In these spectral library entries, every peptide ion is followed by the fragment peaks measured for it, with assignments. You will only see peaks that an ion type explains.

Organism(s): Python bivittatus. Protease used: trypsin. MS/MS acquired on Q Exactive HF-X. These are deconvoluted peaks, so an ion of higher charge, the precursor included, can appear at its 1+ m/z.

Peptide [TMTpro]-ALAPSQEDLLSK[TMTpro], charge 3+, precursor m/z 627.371
157.097	1	PS-CO internal
167.081	3	PS-H2O internal
185.092	3	PS internal
201.123	3	LS internal
216.098	2	SQ internal
245.077	2	ED internal
258.108	3	QE internal
295.140	7	PSQ-H2O internal
305.214	4	intact tag
313.150	8	PSQ internal
348.256	2	a1
355.125	3	QED-H2O internal
373.135	5	QED internal
376.251	11	b1
442.193	4	PSQE internal
451.320	22	y1
460.168	2	SQED internal
461.341	2	a2
489.336	27	b2
520.342	1	y2-H2O
532.378	4	a3
538.352	55	y2
557.221	25	PSQED internal
560.373	100	b3
633.425	2	y3-H2O
651.436	20	y3
657.425	2	b4
670.305	2	PSQEDL internal
716.462	2	a5
726.447	6	b5-H2O
744.458	9	b5
764.520	3	y4
854.506	3	b6-H2O
872.517	4	b6
879.548	3	y5
1001.559	3	b7
1008.592	1	y6
1098.578	1	b8-H2O
1116.586	14	b8
1229.669	1	b9
Probability correct: 99%

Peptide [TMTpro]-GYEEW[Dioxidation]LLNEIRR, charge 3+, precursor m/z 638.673
112.087	8	Imm-R-NH3
136.076	10	Imm-Y
175.119	45	y1
222.655	7	y3²⁺
305.214	5	intact tag
314.193	3	y2-NH3
362.235	6	b1
427.278	6	y3-NH3
444.304	5	y3
525.299	10	b2
556.320	5	y4-NH3
654.342	15	b3
670.363	19	y5-NH3
687.390	8	y5
783.385	11	b4
783.449	17	y6-NH3
800.473	9	y6
896.530	8	y7-NH3
913.556	5	y7
973.458	4	a5
1001.453	23	b5
1086.544	4	a6
1114.533	4	b6
1114.599	23	y8-NH3
1131.627	8	y8
1243.644	6	y9-NH3
1260.668	11	y9
1372.684	5	y10-NH3
1389.710	3	y10
1552.770	4	y11
1914.002	100	p
Probability correct: 90%

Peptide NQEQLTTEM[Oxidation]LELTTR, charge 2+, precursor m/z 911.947
175.119	15	y1
226.082	41	b2-NH3
240.098	9	QE-H2O internal
243.109	70	b2
258.108	15	QE internal
276.167	11	y2
354.140	6	b3-H2O
355.125	17	b3-NH3
372.151	39	b3
377.214	21	y3
386.167	6	QEQ internal
483.183	11	b4-NH3
490.298	28	y4
500.210	16	b4
613.294	6	b5
619.341	16	y5
732.425	16	y6
815.463	21	y7-CH4SO
879.459	5	y7
944.504	10	y8-CH4SO
1008.503	15	y8
1045.552	49	y9-CH4SO
1109.553	27	y9
1146.600	100	y10-CH4SO
1210.598	51	y10
1259.684	52	y11-CH4SO
1305.669	4	y11-H2O
1434.721	6	y12-NH3
1451.739	14	y12
Probability correct: 99%

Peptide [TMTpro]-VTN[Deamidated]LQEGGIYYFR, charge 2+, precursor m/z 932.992
120.081	22	Imm-F
136.076	28	Imm-Y
158.093	7	y1-NH3
175.119	52	y1
228.135	7	GGI internal
305.161	19	y2-NH3
305.215	66	intact tag
376.288	47	a1
404.284	100	b1
505.331	26	b2
620.358	97	b3
648.314	8	y4
733.442	14	b4
861.500	11	b5
875.442	26	y7
1004.482	11	y8
1104.587	24	b8
1132.541	17	y9
1217.668	15	b9
1228.608	7	y10-NH3
1343.633	19	y11-NH3
1444.680	11	y12-NH3
Probability correct: 99%

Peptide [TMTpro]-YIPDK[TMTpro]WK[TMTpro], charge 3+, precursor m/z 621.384
136.076	29	Imm-Y
159.092	7	Imm-W
305.215	44	intact tag
440.283	16	a1
451.320	59	y1
468.278	91	b1
553.367	13	a2
581.362	60	b2
637.400	21	y2
793.442	29	b4
1069.701	37	y3
1225.743	7	b5
1281.780	82	y5
1394.865	19	y6
1862.136	100	p
Probability correct: 95%